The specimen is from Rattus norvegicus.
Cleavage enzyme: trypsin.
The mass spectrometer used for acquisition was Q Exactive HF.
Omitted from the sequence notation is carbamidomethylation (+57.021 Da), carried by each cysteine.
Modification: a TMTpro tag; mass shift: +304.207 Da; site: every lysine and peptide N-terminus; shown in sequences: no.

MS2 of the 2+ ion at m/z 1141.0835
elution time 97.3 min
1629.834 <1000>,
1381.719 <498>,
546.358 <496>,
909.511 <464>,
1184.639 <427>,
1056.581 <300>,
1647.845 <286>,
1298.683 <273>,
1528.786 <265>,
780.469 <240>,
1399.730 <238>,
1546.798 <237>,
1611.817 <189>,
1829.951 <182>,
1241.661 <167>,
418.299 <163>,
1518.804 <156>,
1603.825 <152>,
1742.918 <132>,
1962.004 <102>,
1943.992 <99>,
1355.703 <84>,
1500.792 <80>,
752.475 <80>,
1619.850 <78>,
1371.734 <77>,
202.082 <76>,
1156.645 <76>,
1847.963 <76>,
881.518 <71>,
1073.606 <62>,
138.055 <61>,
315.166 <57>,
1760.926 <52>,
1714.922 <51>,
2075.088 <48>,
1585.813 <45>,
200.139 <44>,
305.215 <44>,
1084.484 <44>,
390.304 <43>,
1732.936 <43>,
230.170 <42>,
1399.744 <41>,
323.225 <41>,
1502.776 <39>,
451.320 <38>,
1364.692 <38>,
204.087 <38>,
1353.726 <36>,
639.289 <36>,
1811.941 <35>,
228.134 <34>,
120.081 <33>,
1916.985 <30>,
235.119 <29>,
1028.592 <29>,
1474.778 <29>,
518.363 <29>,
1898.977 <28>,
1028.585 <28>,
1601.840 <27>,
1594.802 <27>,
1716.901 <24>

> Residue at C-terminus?
Methionine, M.

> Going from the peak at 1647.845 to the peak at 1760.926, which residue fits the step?
Delta = 113.081; match: leucine or isoleucine (L/I) (residue mass 113.084).

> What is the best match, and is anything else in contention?
#1 LQPHEFQGGTFTISNLGM (firm)

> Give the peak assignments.
418.299 (b1) | 546.358 (b2) | 780.469 (b4) | 909.511 (b5) | 1056.581 (b6) | 1184.639 (b7) | 1241.661 (b8) | 1298.683 (b9) | 1399.730 (b10) | 1546.798 (b11) | 1647.845 (b12) | 1760.926 (b13) | 1847.963 (b14) | 1962.004 (b15) | 2075.088 (b16) | 1381.719 (b10-H2O) | 1528.786 (b11-H2O) | 1629.834 (b12-H2O) | 1742.918 (b13-H2O) | 1829.951 (b14-H2O) | 1943.992 (b15-H2O) | 390.304 (a1) | 518.363 (a2) | 752.475 (a4) | 881.518 (a5) | 1028.585 (a6) | 1156.645 (a7) | 1371.734 (a10) | 1518.804 (a11) | 1619.850 (a12) | 1732.936 (a13) | 200.139 (internal NL-CO) | 202.082 (internal SN) | 228.134 (internal NL) | 235.119 (internal PH) | 315.166 (internal ISN) | 639.289 (internal PHEFQ) | 120.081 (immonium F) | 305.215 (tag ion)

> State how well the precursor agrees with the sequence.
m/z calculated: 1141.0839. Resulting error: -0.4 ppm.

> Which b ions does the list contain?
b1, b2, b4, b5, b6, b7, b8, b9, b10, b11, b12, b13, b14, b15 and b16.

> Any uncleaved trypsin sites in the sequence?
Missed sites: 0.